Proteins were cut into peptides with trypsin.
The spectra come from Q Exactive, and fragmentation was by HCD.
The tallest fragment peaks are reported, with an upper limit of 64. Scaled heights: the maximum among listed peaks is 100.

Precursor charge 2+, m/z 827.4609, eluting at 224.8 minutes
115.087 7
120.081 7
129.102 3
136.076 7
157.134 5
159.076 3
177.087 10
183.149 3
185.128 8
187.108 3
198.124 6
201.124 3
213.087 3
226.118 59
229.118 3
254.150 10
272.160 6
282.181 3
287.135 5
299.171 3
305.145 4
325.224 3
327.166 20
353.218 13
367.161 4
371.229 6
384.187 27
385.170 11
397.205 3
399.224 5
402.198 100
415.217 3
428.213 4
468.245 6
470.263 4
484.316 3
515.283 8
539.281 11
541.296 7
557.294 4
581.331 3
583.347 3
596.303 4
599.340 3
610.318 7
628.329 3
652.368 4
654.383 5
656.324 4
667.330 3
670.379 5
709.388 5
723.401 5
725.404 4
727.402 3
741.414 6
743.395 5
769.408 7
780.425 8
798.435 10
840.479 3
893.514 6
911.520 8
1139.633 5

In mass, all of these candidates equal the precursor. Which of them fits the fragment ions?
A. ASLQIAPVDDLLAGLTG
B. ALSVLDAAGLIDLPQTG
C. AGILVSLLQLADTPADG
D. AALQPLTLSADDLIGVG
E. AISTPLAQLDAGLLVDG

Pick B, ALSVLDAAGLIDLPQTG.

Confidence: high
Annotation:
* 157.13 = a2
* 159.08 = y2-H2O
* 177.09 = y2
* 185.13 = b2
* 187.11 = int. SV
* 198.12 = int. PQ-CO
* 201.12 = int. LS
* 226.12 = int. PQ
* 229.12 = int. LD
* 254.15 = b3-H2O
* 272.16 = b3
* 287.14 = y3-H2O
* 305.15 = y3
* 327.17 = int. PQT
* 353.22 = b4-H2O
* 371.23 = b4
* 384.19 = y4-H2O
* 385.17 = y4-NH3
* 399.22 = int. VLDA
* 402.20 = y4
* 415.22 = int. SVLD
* 484.32 = b5
* 515.28 = y5
* 581.33 = b6-H2O
* 599.34 = b6
* 652.37 = b7-H2O
* 670.38 = b7
* 723.40 = b8-H2O
* 741.41 = b8
* 743.40 = y7
* 780.43 = b9-H2O
* 798.44 = b9
* 893.51 = b10-H2O
* 911.52 = b10
* 1139.63 = b12